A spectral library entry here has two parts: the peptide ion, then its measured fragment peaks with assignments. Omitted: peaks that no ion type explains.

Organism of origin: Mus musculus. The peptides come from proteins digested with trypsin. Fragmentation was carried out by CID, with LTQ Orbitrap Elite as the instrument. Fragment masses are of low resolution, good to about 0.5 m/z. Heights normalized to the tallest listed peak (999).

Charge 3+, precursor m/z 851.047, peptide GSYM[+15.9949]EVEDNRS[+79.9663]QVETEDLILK
mz:683.2 ab:57 (b6) / mz:755.9 ab:67 (y12++) / mz:796.6 ab:156 (b13++)
mz:812.2 ab:155 (b7) / mz:813.0 ab:430 (y13++) / mz:818.7 ab:999 (p-H3PO4+++)
mz:831.4 ab:138 (y7) / mz:832.4 ab:64 (y7 M+1) / mz:870.6 ab:116 (y14++)
mz:886.0 ab:43 (y15-H3PO4++) / mz:927.2 ab:87 (b8) / mz:935.1 ab:130 (y15++)
mz:960.4 ab:231 (y8) / mz:961.5 ab:117 (y8 M+1) / mz:1059.4 ab:46 (y9)
mz:1122.6 ab:49 (y18++) / mz:1204.2 ab:56 (y19++)
Est. probability: 0.99

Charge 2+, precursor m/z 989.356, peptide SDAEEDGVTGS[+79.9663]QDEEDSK
mz:478.3 ab:35 (y4) / mz:647.2 ab:70 (b6) / mz:704.2 ab:33 (b7)
mz:722.3 ab:57 (y6) / mz:785.3 ab:94 (b8-H2O) / mz:786.3 ab:36 (b8-H2O M+1)
mz:803.3 ab:152 (b8) / mz:804.3 ab:54 (b8 M+1) / mz:839.4 ab:64 (y16-H3PO4++)
mz:886.3 ab:93 (b9-H2O) / mz:888.4 ab:86 (y16++) / mz:904.4 ab:92 (b9)
mz:905.4 ab:52 (b9 M+1) / mz:940.6 ab:999 (p-H3PO4++) / mz:961.5 ab:32 (b10)
mz:976.4 ab:137 (y9-H3PO4) / mz:977.4 ab:77 (y9-H3PO4 M+1) / mz:1017.3 ab:68 (y8)
mz:1074.3 ab:122 (y9) / mz:1075.3 ab:43 (y9 M+1) / mz:1077.4 ab:184 (y10-H3PO4)
mz:1078.5 ab:102 (y10-H3PO4 M+1) / mz:1158.5 ab:34 (b12-H3PO4) / mz:1175.4 ab:294 (y10)
mz:1233.6 ab:38 (y12-H3PO4) / mz:1331.5 ab:129 (y12) / mz:1332.5 ab:57 (y12 M+1)
mz:1371.4 ab:41 (b13) / mz:1446.4 ab:56 (y13) / mz:1447.5 ab:51 (y13 M+1)
mz:1744.6 ab:41 (b16)
Est. probability: 0.90
Next best: SDAEEDGVTGSQDEEDS[+79.9663]K [0.05]